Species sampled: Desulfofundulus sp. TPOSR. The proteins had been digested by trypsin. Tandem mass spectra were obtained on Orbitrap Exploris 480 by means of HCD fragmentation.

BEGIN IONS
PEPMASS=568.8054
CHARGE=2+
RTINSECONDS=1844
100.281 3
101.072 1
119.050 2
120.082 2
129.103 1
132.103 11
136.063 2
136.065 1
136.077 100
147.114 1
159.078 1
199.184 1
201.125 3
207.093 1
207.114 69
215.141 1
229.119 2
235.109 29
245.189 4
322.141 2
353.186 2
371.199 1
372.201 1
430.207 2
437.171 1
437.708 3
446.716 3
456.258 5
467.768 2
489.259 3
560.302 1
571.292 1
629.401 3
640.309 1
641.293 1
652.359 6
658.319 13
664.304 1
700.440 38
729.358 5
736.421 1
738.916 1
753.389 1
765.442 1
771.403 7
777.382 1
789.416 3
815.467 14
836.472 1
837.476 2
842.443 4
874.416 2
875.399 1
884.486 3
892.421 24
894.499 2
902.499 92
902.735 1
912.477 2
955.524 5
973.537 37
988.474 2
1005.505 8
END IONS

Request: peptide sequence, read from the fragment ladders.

The precursor at m/z 568.8054 with charge 2+ has a neutral mass of 1135.596 Da.

Take water plus a proton (19.018) as the start and read the y series from the C-terminus:
y1 132.103: +113.085 = L/I
y2 245.189: +113.086 = L/I
y(n) 629.401: +384.212 = an unread stretch
y(n) 700.440: +71.039 = A
y(n) 815.467: +115.027 = D
y(n) 902.499: +87.032 = S
y(n) 973.537: +71.038 = A
What remains between the final y ion and the whole peptide (MH+)? 163.07 = Y

For the b series, read from the N-terminus and start from a proton (1.007):
b2 235.109: +234.102 = a gap (could be A + Y, or F + S, or H + P, in either order)
b3 322.141: +87.032 = S
b4 437.171: +115.030 = D
b6 664.304: +227.133 = a gap (could be A + R, or L/I + N, or Q + V, in either order)
b8 892.421: +228.117 = a gap (could be D + L/I, or E + V, in either order)
b9 1005.505: +113.084 = L/I
From the last b ion up to MH+ less water: 113.09 = L/I

Between the cleavages of b 664.304 and y 629.401, by the precursor mass: 156.09 = R

So far the sequence reads YASDAR[gap 228.117]LL, with masses in place of the unread parts. Leu and Ile weigh the same, so both are written L.

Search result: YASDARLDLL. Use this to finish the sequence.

Gap 228.117 -> LD (228.111)
The whole peptide comes to 1135.587 Da, against 1135.596 measured.

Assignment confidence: confident
Identified fragments:
y1+ 132.103
y2+ 245.189
y5+ 629.401
y6+ 700.440
y7+ 815.467
y8+ 902.499
y9+ 973.537
b2+ 235.109
b3+ 322.141
b4+ 437.171
b6+ 664.304
b8+ 892.421
b8++ 446.716
b9+ 1005.505
y8-H2O+ 884.486
y9-H2O+ 955.524
b8-H2O+ 874.416
b8-NH3+ 875.399
b8-H2O++ 437.708
b9-NH3+ 988.474
a2+ 207.114
int. AS 159.078
int. LD-CO 201.125
int. LD 229.119
int. SDAR 430.207
int. DARL 456.258
Imm-Y 136.077